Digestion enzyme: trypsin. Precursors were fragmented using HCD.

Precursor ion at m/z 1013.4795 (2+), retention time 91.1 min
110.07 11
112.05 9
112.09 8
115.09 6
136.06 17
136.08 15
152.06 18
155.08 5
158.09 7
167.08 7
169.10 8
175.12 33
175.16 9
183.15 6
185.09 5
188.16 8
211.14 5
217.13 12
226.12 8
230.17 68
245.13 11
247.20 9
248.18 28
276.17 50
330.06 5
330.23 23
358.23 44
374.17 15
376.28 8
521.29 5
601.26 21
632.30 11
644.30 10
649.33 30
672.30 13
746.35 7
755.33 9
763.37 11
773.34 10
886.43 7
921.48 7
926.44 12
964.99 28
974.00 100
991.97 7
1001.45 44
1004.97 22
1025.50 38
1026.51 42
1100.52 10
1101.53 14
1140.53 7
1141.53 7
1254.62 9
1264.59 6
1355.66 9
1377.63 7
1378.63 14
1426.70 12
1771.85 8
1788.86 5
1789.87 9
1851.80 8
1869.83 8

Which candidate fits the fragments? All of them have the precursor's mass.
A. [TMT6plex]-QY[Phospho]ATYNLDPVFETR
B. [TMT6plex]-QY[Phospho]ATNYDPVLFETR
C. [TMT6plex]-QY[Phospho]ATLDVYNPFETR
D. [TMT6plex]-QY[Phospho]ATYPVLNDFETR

Candidate C: [TMT6plex]-QY[Phospho]ATLDVYNPFETR.

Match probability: 0.99
Annotated peaks:
immonium R-NH3 112.09
immonium Y 136.08
y1-NH3 158.09
y1 175.12
int PF-CO 217.13
tag ion 230.17
int PF 245.13
y2 276.17
a1 330.23
b1 358.23
int PFE 374.17
b2 601.26
y5-NH3 632.30
a3 644.30
y5 649.33
b3 672.30
y6-NH3 746.35
b4-H2O 755.33
y6 763.37
b4 773.34
b5 886.43
y7 926.44
b6 1001.45
precursor-NH3²⁺ 1004.97
y8 1025.50
y8 M+1 1026.51
b7 1100.52
b7 M+1 1101.53
y9 1140.53
y9 M+1 1141.53
b9 1377.63